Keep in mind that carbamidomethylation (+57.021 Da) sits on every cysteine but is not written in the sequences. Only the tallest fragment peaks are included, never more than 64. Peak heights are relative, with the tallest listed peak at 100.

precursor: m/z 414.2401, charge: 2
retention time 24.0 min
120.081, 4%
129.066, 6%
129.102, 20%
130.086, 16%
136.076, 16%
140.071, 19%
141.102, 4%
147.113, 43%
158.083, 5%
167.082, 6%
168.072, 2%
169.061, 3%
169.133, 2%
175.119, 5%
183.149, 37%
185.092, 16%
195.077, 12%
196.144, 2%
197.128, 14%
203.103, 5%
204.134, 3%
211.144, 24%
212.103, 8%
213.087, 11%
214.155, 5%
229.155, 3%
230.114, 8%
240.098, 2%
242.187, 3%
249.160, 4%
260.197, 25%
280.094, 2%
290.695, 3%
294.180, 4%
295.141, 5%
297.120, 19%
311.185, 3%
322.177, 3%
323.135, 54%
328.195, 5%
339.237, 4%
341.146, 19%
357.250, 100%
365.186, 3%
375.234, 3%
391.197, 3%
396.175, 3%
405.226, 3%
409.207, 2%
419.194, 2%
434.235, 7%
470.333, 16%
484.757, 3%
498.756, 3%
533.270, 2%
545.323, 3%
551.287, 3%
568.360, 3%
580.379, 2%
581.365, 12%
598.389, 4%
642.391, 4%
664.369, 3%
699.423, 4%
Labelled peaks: 147.11: y1; 642.39: y5; 699.42: y6; 129.10: y1-H2O; 130.09: y1-NH3; 169.06: b2-NH3
ID: QGPRIEK (toss-up)
Observed mass: 826.466 Da

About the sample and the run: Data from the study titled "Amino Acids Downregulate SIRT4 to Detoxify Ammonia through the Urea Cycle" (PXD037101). The sample was sourced from Mus musculus. Conditions of this sample: material: liver; extract: carbamyl-lysine peptide immunoenrichment. Proteolytic enzyme: trypsin. Fragmentation by HCD; spectra measured on Orbitrap Fusion Lumos.